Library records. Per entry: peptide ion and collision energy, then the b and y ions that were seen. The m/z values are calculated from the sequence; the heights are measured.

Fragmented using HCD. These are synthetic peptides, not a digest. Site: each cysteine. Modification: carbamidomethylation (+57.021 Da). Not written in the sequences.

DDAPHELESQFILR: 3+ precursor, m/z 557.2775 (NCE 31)
175.119:47[y(1)+] 231.061:46[b(2)+] 274.681:5[y(4)++] 288.203:36[y(2)+] 302.098:6[b(3)+]
333.130:5[b(6)++] 338.711:1[y(5)++] 389.672:1[b(7)++] 401.287:53[y(3)+] 497.709:4[b(9)++]
503.290:6[y(8)++] 536.210:5[b(5)+] 548.355:100[y(4)+] 567.811:2[y(9)++] 635.273:1[b(11)++]
636.341:28[y(10)++] 665.253:25[b(6)+] 676.414:19[y(5)+] 684.867:1[y(11)++] 720.386:11[y(12)++]
748.357:1[b(13)++] 763.446:22[y(6)+] 777.899:5[y(13)++] 778.337:18[b(7)+] 892.489:13[y(7)+]
907.379:21[b(8)+] 994.411:2[b(9)+] 1005.573:6[y(8)+] 1122.470:3[b(10)+] 1134.615:8[y(9)+]
1269.538:3[b(11)+]

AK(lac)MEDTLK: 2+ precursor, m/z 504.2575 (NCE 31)
147.113:25[y(1)+] 260.197:10[y(2)+] 272.160:46[b(2)+] 361.245:13[y(3)+] 368.681:1[y(6)++]
403.201:3[b(3)+] 431.205:1[b(7)++] 468.739:23[y(7)++] 476.271:12[y(4)+] 532.244:1[b(4)+]
605.314:24[y(5)+] 736.355:100[y(6)+] 748.318:2[b(6)+] 861.402:1[b(7)+] 936.471:7[y(7)+]

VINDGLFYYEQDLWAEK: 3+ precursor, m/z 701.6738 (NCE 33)
147.113:76[y(1)+] 213.160:46[b(2)+] 276.155:31[y(2)+] 327.203:25[b(3)+] 347.193:81[y(3)+]
442.230:17[b(4)+] 499.251:41[b(5)+] 533.272:100[y(4)+] 612.335:25[b(6)+] 646.356:43[y(5)+]
761.383:78[y(6)+] 889.441:70[y(7)+] 1018.484:95[y(8)+] 1181.547:79[y(9)+] 1344.611:22[y(10)+]

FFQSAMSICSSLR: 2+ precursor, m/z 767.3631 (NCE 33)
175.119:20[y(1)+] 288.203:4[y(2)+] 295.144:24[b(2)+] 375.235:3[y(3)+] 423.203:16[b(3)+]
462.267:15[y(4)+] 622.298:36[y(5)+] 735.382:26[y(6)+] 822.414:71[y(7)+] 953.454:74[y(8)+]
1024.491:43[y(9)+] 1111.523:100[y(10)+] 1239.582:36[y(11)+]

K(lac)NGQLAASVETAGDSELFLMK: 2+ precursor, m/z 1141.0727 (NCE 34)
147.113:42[y(1)+] 315.166:100[b(2)+] 372.188:55[b(3)+] 500.246:54[b(4)+] 538.306:89[y(4)+]
613.330:27[b(5)+] 651.390:87[y(5)+] 867.464:75[y(7)+] 1039.513:69[y(9)+] 1110.550:29[y(10)+]
1211.598:56[y(11)+] 1340.640:76[y(12)+] 1439.709:39[y(13)+] 1526.741:98[y(14)+] 1597.778:100[y(15)+]
1668.815:66[y(16)+]

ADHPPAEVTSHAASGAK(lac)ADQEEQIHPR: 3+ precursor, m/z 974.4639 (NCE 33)
175.119:17[y(1)+] 272.172:72[y(2)+] 324.130:100[b(3)+] 409.231:42[y(3)+] 421.183:10[b(4)+]
522.315:12[y(4)+] 571.765:20[b(11)++] 607.283:24[b(12)++] 642.802:11[b(13)++] 650.373:13[y(5)+]
686.318:9[b(14)++] 714.829:10[b(15)++] 718.315:6[b(7)+] 750.347:9[b(16)++] 779.416:19[y(6)+]
819.398:13[y(14)++] 850.405:12[b(17)++] 885.924:10[b(18)++] 890.435:16[y(16)++] 908.458:19[y(7)+]
943.437:7[b(19)++] 958.964:9[y(17)++] 1002.480:8[y(18)++] 1005.464:12[b(10)+] 1036.517:33[y(8)+]
1053.004:7[y(19)++] 1142.522:9[b(11)+] 1151.544:38[y(9)+] 1202.578:10[y(22)++] 1222.581:62[y(10)+]
1251.104:42[y(23)++] 1284.597:10[b(13)+] 1299.631:99[y(24)++] 1325.610:6[b(25)++] 1422.697:30[y(11)+]
1493.734:12[y(12)+] 1550.756:28[y(13)+] 1637.788:33[y(14)+] 1708.825:24[y(15)+] 1779.862:13[y(16)+]

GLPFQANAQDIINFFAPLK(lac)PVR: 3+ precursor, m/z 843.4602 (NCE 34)
171.113:2[b(2)+] 175.119:11[y(1)+] 268.166:2[b(3)+] 342.724:1[y(5)++] 371.240:22[y(3)+]
391.250:22[y(6)++] 415.234:1[b(4)+] 426.769:3[y(7)++] 543.293:3[b(5)+] 571.356:10[y(4)+]
614.330:5[b(6)+] 684.440:9[y(5)+] 728.373:2[b(7)+] 781.493:100[y(6)+] 799.410:2[b(8)+]
852.530:49[y(7)+] 927.468:2[b(9)+] 999.599:42[y(8)+] 1042.495:10[b(10)+] 1146.667:11[y(9)+]
1155.579:11[b(11)+] 1260.710:19[y(10)+] 1268.663:2[b(12)+] 1373.794:4[y(11)+] 1382.706:2[b(13)+]

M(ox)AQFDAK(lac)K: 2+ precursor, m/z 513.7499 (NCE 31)
147.113:45[y(1)+] 219.080:41[b(2)+] 267.150:2[y(4)++] 340.684:1[y(5)++] 347.138:44[b(3)+]
347.229:40[y(2)+] 404.714:1[y(6)++] 418.266:37[y(3)+] 494.207:3[b(4)+] 533.293:51[y(4)+]
609.234:2[b(5)+] 680.361:100[y(5)+] 808.420:57[y(6)+] 879.457:30[y(7)+] 880.387:2[b(7)+]